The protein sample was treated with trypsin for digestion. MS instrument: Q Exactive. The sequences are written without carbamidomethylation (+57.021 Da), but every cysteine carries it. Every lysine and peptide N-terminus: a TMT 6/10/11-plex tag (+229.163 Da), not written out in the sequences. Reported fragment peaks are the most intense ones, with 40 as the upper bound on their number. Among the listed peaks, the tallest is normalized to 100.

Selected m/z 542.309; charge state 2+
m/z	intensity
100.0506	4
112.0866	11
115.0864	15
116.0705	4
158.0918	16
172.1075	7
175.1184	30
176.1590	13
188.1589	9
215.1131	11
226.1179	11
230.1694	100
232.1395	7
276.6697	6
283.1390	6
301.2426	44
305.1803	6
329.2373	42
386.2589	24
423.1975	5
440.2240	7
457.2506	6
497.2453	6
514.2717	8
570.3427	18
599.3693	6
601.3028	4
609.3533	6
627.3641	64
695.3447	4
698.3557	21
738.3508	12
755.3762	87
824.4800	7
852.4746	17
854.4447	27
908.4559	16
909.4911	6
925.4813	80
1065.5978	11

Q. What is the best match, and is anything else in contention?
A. VGPSGPQGR
Conf.: 99%

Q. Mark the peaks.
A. 112.09 imm R-NH3 | 158.09 y1-NH3 | 175.12 y1 | 215.11 y2-NH3 | 226.12 int(PQ) | 230.17 whole tag | 232.14 y2 | 283.14 int(GPQ) | 301.24 a1 | 329.24 b1 | 386.26 b2 | 440.22 y4-NH3 | 457.25 y4 | 497.25 y5-NH3 | 514.27 y5 | 570.34 b4 | 599.37 a5 | 601.30 y6 | 609.35 b5-H2O | 627.36 b5 | 698.36 y7 | 738.35 y8-NH3 | 755.38 y8 | 824.48 a7 | 852.47 b7 | 909.49 b8

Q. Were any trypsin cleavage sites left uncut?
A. Missed cleavages: none.